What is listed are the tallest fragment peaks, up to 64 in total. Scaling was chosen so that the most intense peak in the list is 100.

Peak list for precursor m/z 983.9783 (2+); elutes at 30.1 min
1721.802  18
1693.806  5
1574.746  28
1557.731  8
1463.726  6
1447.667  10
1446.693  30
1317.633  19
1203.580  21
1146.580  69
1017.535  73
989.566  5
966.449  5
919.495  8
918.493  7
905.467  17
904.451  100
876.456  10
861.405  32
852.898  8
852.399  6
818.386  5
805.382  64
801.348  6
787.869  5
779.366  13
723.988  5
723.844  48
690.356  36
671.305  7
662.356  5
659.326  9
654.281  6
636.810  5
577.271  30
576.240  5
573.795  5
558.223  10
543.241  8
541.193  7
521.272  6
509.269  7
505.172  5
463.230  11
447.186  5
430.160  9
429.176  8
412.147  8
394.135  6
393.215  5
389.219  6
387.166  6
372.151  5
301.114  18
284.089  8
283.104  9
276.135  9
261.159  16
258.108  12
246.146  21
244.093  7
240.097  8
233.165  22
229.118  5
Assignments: 246.146: y2 +IN | 393.215: y3 +F | 521.272: y4 +Q | 463.230: b4 | 577.271: b5 +N | 690.356: b6 +I | 1017.535: b9 +EVV | 1146.580: b10 +E | 1203.580: b11 +G | 1317.633: b12 +N | 1446.693: b13 +E | 1574.746: b14 +Q | 1721.802: b15 +F | 229.118: y2-17 | 1557.731: b14-17 | 662.356: a6 | 283.104: internal EGN-18 | 301.114: internal EGN | 372.151: internal NEQ | 389.219: internal QFI | 429.176: internal GNEQ | 430.160: internal EGNE
Candidates:
  LGEYNIEVVEGNEQFIN, probability 0.90
Mass error: +5.1 ppm
Bonds covered: 10 of 16
Neutral mass: 1965.942 Da

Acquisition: Protease for the digest: trypsin. The instrument was Orbitrap Exploris 240, and the fragmentation method was HCD.